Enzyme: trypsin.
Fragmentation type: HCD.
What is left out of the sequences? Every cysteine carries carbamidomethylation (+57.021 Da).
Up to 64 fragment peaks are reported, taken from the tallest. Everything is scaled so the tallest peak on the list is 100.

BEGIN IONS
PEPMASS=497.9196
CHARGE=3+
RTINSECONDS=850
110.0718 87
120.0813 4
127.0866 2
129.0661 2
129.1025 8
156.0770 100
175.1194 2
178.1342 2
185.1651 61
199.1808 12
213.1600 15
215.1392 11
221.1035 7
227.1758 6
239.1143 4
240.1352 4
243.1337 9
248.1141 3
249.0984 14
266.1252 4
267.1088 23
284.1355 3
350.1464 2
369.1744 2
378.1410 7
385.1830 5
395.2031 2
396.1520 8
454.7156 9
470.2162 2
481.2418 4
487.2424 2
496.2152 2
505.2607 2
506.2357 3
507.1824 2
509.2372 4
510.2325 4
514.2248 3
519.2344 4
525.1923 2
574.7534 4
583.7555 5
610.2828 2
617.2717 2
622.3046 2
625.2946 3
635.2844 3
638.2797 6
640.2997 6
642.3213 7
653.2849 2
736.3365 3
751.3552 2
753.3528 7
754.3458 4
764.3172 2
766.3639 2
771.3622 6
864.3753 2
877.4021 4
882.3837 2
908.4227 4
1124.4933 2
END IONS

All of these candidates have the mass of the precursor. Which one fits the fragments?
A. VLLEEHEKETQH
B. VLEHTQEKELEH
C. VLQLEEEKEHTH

A, which is VLLEEHEKETQH. Matched b and y ions per candidate: 12 for A, 4 for B and 4 for C.

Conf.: high, 99%
Ion assignments:
y1: 156.0770
H immonium: 110.0718
a2: 185.1651
y2-17: 267.1088
b2: 213.1600
int LL-28: 199.1808
int LE-28: 215.1392
int LE: 243.1337
y7^2: 454.7156
int EEH: 396.1520
y5: 642.3213
int EEH-18: 378.1410
y6-18: 753.3528
y10^2: 640.2997
y6: 771.3622
int LL: 227.1758
y3: 385.1830
y9^2: 583.7555
y8^2: 519.2344
int LEEH: 509.2372
y7: 908.4227
y2-18: 266.1252
y9-18^2: 574.7534
y8-18^2: 510.2325
y4: 514.2248
y2: 284.1355
y5-17: 625.2946
int HEK: 395.2031
y4-18: 496.2152
int EEHE: 525.1923